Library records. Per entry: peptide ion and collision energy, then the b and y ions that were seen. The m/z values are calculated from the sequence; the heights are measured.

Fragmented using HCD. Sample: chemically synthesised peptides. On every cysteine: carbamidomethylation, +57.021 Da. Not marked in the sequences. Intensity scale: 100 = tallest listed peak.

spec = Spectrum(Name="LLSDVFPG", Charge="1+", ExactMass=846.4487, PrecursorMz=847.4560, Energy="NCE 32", mz_array=[173.092, 227.175, 314.207, 320.160, 429.234, 528.303, 675.371], intensity_array=[100, 45, 18, 77, 73, 48, 18], assignment=["y2", "b2", "b3", "y3", "b4", "b5", "b6"])